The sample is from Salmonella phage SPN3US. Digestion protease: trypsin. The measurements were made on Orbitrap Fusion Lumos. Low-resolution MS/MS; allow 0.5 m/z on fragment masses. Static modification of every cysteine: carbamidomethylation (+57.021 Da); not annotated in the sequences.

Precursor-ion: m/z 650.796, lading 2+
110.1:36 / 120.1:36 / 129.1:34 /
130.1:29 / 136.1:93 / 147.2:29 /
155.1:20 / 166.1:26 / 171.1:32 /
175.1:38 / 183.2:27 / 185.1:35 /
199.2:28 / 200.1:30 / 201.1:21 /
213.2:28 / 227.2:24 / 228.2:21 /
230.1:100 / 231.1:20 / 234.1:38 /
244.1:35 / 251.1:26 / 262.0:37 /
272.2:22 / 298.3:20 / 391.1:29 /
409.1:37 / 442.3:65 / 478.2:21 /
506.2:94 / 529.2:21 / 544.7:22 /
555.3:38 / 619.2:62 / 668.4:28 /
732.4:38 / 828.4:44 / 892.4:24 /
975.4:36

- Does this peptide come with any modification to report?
  Yes: oxidation on M9.

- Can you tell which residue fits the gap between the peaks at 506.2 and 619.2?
  Here the gap is 113.0, a match for leucine or isoleucine (L/I) with its residue mass of 113.1.

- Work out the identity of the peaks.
  y4+ = 506.2 | y5+ = 619.2 | y1+ = 175.1 | a2+ = 234.1 | y6+ = 732.4 | y3+ or b3+ = 409.1 | b2+ = 262.0 | immonium F = 120.1 | b2-H2O+ = 244.1 | b3-H2O+ or y3-H2O+ = 391.1 | y7+ or b7+ = 892.4

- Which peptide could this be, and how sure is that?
  CTFCIIPSM(ox)R (firm, 99%)

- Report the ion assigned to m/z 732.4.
  That's y6+ at m/z 732.4, in other words the last 6 residues (IIPSMR), charge 1+.